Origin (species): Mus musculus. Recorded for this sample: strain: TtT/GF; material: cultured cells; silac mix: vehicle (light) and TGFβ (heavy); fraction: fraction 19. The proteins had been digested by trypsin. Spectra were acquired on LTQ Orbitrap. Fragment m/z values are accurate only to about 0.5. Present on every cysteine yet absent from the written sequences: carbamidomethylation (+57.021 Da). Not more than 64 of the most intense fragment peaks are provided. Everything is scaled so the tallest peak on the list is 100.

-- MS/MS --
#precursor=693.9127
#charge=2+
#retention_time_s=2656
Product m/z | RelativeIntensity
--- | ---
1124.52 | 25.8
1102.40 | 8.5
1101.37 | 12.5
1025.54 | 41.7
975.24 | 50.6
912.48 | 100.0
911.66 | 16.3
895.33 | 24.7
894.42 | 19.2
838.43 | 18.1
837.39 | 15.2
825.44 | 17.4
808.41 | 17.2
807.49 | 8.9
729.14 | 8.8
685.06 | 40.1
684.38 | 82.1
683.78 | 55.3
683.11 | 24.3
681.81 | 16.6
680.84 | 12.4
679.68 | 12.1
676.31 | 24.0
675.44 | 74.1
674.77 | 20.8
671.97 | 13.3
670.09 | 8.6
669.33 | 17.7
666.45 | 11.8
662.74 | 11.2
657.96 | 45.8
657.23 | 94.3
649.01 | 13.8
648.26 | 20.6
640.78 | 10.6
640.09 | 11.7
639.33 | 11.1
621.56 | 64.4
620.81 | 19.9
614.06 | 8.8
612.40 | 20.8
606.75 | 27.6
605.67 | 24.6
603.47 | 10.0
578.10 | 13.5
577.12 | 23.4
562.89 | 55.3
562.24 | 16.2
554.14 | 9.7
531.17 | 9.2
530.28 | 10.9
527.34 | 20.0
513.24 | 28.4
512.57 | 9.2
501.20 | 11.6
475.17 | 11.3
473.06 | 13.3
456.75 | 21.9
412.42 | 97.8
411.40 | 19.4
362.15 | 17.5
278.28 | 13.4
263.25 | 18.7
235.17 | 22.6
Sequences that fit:
1. YVVISQGLDK[Label:13C(6)]PR[Label:13C(6)] (99%)
PTMs: a heavy SILAC label on K10 and a heavy SILAC label on R12
Formula: C50[13C]12H103N17O18
Calculated monoisotopic mass: 1385.8070 Da
Error: +2.8 ppm
Intensity explained: 40%
Cleavages seen: 8 of 11
Source protein: Prolow-density lipoprotein receptor-related protein 1 (Lrp1, Q91ZX7)
Protein positions: 2001-2012
Precursor neutral mass: 1385.811 Da
Explained peaks:
* 912.48 = y8
* 412.42 = y3
* 562.89 = y10++
* 975.24 = b9
* 1025.54 = y9
* 685.06 = p-H2O++
* 513.24 = y9++
* 1124.52 = y10
* 235.17 = a2
* 456.75 = y8++
* 612.40 = y11++
* 527.34 = y4
* 894.42 = y8-H2O
* 263.25 = b2
* 362.15 = b3
* 825.44 = y7
* 808.41 = y7-NH3
* 562.24 = b5
* 278.28 = y2
* 475.17 = b4